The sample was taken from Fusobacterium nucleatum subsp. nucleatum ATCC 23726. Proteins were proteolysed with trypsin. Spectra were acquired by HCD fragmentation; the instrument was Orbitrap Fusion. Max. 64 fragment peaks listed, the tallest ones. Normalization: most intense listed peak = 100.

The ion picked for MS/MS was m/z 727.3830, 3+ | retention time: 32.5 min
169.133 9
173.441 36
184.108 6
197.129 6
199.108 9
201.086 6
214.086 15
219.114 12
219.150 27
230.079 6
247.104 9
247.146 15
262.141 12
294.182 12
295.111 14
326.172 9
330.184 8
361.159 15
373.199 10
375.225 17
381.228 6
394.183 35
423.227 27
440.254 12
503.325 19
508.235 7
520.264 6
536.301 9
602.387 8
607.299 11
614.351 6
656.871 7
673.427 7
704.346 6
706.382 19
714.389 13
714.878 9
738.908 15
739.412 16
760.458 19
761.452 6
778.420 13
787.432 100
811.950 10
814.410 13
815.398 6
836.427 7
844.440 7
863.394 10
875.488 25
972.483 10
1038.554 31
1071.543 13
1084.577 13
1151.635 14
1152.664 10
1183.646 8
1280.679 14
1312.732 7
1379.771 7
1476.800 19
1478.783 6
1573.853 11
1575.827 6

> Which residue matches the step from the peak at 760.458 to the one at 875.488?
The gap amounts to 115.030; the matching residue is aspartate (D) at residue mass 115.027.

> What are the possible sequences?
  VFM(ox)VNPPVELYDSAVKLDK (99%)

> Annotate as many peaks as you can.
169.133 (int PV-CO), 197.129 (int PV), 219.150 (a2), 247.146 (b2), 262.141 (y2), 294.182 (int PPV), 295.111 (int FM(ox)), 326.172 (int PVE), 330.184 (b3-CH4SO), 361.159 (int M(ox)VN), 375.225 (y3), 394.183 (b3), 423.227 (int PPVE), 503.325 (y4), 602.387 (y5), 607.299 (b5), 673.427 (y6), 704.346 (b6), 738.908 (y13^2), 739.412 (y13^2 M+1), 760.458 (y7), 778.420 (y14-H2O^2), 787.432 (y14^2), 875.488 (y8), 1038.554 (y9), 1151.635 (y10), 1280.679 (y11), 1476.800 (y13), 1573.853 (y14)

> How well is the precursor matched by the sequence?
The deviation from the calculated m/z of 727.3818 is +1.7 ppm.

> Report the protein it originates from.
Serine/threonine protein kinase (HMPREF0397_2114, D5RFX9), residues 198 to 216.

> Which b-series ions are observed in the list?
b2, b3, b5 and b6.

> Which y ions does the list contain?
y2, y3, y4, y5, y6, y7, y8, y9, y10, y11, y13 and y14.